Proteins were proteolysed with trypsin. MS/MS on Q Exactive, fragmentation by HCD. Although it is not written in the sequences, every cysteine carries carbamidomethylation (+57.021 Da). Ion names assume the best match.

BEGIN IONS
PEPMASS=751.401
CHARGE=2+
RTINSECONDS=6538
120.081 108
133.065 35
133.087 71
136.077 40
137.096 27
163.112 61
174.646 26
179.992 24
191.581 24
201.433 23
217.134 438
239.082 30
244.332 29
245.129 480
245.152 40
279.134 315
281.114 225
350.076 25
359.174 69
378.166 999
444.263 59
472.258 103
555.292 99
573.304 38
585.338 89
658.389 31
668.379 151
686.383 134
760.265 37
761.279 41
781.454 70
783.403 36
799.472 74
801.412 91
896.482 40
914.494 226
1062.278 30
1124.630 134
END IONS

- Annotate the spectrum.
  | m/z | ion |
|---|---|
| 120.081 | imm. F |
| 217.134 | internal-PF-CO |
| 245.129 | internal-PF |
| 281.114 | y2 |
| 359.174 | internal-PNF |
| 378.166 | y3 |
| 444.263 | a4 |
| 472.258 | b4 |
| 573.304 | internal-PNFLT |
| 585.338 | b5 |
| 658.389 | a6 |
| 668.379 | b6-H2O |
| 686.383 | b6 |
| 781.454 | b7-H2O |
| 799.472 | b7 |
| 896.482 | b8-H2O |
| 914.494 | b8 |
| 1124.630 | b10 |

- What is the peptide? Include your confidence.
  IPNFLTIDPIPFD
Confidence: confident, 99%
Other possibilities: none in contention

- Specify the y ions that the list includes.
  y2 and y3.

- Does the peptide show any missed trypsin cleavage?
  None were missed.

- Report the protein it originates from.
  RNA polymerase-associated protein LEO1 (LEO1, P38439), residues 173 to 185.